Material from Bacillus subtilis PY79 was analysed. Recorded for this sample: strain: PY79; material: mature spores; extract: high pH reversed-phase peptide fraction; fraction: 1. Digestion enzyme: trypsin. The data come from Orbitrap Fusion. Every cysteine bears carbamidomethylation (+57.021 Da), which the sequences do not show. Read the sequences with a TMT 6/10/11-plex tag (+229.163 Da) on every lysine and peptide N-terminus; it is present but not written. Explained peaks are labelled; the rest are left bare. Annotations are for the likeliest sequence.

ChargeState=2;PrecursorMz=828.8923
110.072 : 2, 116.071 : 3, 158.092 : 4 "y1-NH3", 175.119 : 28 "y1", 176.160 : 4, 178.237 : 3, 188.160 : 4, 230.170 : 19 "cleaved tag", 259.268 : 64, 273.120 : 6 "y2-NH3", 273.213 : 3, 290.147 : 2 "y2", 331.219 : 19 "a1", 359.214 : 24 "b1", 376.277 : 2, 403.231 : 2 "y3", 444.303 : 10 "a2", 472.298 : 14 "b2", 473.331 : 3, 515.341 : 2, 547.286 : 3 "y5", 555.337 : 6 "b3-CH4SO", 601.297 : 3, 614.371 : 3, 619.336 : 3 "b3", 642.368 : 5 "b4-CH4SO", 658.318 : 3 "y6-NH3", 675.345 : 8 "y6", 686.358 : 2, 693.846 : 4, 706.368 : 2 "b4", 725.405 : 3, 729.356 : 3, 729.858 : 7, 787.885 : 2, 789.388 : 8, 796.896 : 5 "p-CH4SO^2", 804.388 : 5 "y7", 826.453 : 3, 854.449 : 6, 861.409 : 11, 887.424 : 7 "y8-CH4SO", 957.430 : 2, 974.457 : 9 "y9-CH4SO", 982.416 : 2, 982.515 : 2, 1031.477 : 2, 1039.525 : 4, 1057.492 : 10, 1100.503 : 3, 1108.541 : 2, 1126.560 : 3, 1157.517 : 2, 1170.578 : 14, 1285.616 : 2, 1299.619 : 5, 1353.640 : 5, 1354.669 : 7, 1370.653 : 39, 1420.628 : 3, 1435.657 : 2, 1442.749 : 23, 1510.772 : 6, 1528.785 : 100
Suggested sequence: ELM(+15.99)SM(+15.99)EQGSIDR
Probability: 0.99
Modifications: oxidation on M3 and oxidation on M5; Calculated monoisotopic mass: 1655.7698 Da; Precursor mass error: +0.2 ppm; Share of listed intensity explained: 33%; From protein: Putative lipid kinase BmrU (bmrU, P39074); Location: 234-245; Stretches of unproven order: G8-S9